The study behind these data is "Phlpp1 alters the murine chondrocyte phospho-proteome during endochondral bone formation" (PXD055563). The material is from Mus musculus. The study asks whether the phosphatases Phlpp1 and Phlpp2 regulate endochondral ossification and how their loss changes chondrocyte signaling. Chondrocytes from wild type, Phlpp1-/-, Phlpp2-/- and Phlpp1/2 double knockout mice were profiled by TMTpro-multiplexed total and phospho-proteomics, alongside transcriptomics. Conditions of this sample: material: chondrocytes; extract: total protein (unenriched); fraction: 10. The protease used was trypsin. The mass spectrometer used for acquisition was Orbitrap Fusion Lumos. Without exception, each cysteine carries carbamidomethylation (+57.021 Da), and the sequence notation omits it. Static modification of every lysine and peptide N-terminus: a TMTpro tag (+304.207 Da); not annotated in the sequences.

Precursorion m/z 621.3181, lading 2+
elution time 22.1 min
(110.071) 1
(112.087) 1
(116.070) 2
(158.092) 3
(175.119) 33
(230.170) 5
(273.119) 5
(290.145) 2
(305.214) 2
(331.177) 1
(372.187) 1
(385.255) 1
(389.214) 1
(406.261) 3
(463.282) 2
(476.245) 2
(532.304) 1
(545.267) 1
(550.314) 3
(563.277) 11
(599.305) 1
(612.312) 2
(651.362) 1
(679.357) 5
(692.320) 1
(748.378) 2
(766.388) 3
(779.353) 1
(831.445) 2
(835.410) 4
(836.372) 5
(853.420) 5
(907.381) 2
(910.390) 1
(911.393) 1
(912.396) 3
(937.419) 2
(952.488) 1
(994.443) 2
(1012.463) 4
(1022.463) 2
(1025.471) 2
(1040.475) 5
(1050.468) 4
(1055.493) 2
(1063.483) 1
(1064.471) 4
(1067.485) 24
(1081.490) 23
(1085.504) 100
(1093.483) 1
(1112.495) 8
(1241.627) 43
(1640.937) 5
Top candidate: TGSESSVDR (near certain)
Mods: only the fixed ones | Elemental formula: C43[13C]7H85N13[15N]2O21 | Monoisotopic mass: 1240.6220 Da | Explained intensity: 41% | Bond coverage: 8 of 8 | Protein match: Coatomer subunit gamma-2 (Copg2, Q9QXK3) | Protein positions: 351-359 | Precursor neutral mass: 1240.622 Da | Order not shown by the fragments: none
Fragment annotation: 112.087 Imm-R-NH3 | 158.092 y1-NH3 | 175.119 y1 | 273.119 y2-NH3 | 290.145 y2 | 305.214 intact tag | 372.187 y3-NH3 | 389.214 y3 | 406.261 b1 | 463.282 b2 | 476.245 y4 | 532.304 b3-H2O | 545.267 y5-H2O | 550.314 b3 | 563.277 y5 | 612.312 prec-H2O²⁺ | 651.362 a4 | 679.357 b4 | 692.320 y6 | 748.378 b5-H2O | 766.388 b5 | 779.353 y7 | 835.410 b6-H2O | 836.372 y8 | 853.420 b6 | 952.488 b7 | 1241.627 prec